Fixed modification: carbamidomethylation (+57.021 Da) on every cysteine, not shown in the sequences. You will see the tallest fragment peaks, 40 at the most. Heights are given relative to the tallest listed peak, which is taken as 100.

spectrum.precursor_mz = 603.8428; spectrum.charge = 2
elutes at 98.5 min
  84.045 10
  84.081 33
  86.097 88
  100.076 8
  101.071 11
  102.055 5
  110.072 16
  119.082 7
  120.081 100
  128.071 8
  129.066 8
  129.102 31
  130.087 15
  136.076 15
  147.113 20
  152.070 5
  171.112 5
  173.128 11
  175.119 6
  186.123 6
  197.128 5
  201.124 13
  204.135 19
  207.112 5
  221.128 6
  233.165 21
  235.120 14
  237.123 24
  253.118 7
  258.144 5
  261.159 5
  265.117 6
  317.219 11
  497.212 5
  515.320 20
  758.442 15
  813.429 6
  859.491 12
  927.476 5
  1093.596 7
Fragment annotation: 120.081 immonium F, 86.097 immonium L/I, 84.081 immonium K-NH3, 129.102 y1-H2O, 515.320 y5, 147.113 y1, 758.442 y8, 130.087 y1-NH3, 201.124 b2, 859.491 y9, 317.219 y3, 173.128 a2, 1093.596 y11, 197.128 int VP, 171.112 int GI
Potential peptides: {"ISFTGSVPTGIK": "98%"}
Mods: none
Explained intensity: 62%
Bond coverage: 7 of 11
Protein: Aldehyde dehydrogenase 9 family member A1 (ALDH9A1, H1A3Y9)
Protein positions: 255-266
Protein's organism: Taeniopygia guttata
Measured neutral mass: 1205.671 Da

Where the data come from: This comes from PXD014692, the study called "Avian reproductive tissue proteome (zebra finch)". The material is from Taeniopygia guttata. The sample: run type: fraction series; extract: RIPA buffer protein extract, SDS-PAGE in-gel tryptic digest. Digestion: trypsin. Fragmentation was carried out by HCD, with Q Exactive as the instrument.